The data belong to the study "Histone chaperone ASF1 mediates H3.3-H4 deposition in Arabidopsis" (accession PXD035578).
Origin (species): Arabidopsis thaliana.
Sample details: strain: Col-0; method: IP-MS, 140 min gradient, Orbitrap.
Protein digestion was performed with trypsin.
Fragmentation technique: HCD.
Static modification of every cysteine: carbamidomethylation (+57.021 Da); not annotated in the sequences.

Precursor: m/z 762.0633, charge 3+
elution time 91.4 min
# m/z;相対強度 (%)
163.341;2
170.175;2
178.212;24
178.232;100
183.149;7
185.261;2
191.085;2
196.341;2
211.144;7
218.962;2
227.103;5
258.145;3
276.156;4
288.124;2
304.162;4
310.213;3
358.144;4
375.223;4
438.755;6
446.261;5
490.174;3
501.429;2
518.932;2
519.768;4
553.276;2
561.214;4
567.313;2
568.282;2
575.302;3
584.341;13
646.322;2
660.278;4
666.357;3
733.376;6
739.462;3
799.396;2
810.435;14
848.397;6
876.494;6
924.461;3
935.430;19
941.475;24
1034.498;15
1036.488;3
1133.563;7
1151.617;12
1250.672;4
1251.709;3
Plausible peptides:
  KIENVPEMPLVVSDSAEAVEK - 99%
Calculated monoisotopic mass: 2283.1668 Da; Cleavages seen: 13 of 20; Precursor neutral mass: 2283.168 Da; Cleavage: one end was not made by the enzyme; Stretches of unproven order: K1-V5, P6-E7, S15-A16, E20-K21
Fragment annotation:
y(2): 276.156
y(3): 375.223
y(4): 446.261
y(5): 575.302
y(7): 733.376
y(8): 848.397
y(9): 935.430
y(10): 1034.498
y(11): 1133.563
b(5): 584.341
b(7): 810.435
b(8): 941.475
b(9)²⁺: 519.768
b(10): 1151.617
b(11): 1250.672
y(2)-H2O: 258.145
b(5)-NH3: 567.313
internal PL-CO: 183.149
internal PL: 211.144
internal PE: 227.103
internal PLV: 310.213
internal PEM: 358.144
internal PEMPL: 568.282